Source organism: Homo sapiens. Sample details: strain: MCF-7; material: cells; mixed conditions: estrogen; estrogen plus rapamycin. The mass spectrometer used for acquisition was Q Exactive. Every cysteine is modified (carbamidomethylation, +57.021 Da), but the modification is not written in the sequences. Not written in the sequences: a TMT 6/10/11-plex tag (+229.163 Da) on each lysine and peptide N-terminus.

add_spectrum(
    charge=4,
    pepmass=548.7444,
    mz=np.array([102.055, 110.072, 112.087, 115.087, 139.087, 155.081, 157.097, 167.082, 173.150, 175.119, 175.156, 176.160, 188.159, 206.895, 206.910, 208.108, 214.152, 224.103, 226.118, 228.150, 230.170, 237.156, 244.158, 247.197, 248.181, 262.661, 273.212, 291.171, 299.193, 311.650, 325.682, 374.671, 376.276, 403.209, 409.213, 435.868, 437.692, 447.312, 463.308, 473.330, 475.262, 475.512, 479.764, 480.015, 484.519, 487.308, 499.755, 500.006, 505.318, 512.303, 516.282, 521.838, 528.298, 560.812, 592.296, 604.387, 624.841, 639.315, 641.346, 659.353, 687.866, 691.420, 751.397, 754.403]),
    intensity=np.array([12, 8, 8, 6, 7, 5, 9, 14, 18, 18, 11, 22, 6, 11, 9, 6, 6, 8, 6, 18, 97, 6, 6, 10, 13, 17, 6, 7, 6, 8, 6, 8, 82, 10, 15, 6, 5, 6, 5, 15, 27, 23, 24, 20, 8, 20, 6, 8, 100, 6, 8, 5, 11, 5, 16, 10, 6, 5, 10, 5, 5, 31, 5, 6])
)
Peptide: S(ph)RS(ph)GS(ph)QGRTDSVEK (favoured); alternatively S(ph)RS(ph)GSQGRT(ph)DSVEK (outside chance); alternatively S(ph)RS(ph)GSQGRTDS(ph)VEK (outside chance)
Too few site-determining ions to place the modification firmly.
From protein: Pre-mRNA-splicing factor 38B (PRPF38B, Q5VTL8)
Position in protein: 471-484
Peak labels (top candidate): 505.318 y2+, 230.170 whole tag, 376.276 y1+, 691.420 y4+, 487.308 y2-H2O+, 228.150 b2-H3PO4++, 102.055 immonium E, 604.387 y3+, 311.650 b3-H3PO4++, 112.087 immonium R-NH3, 624.841 y9++, 244.158 y2-H2O++, 560.812 y8++, 687.866 y11-H3PO4++, 659.353 y10-H3PO4++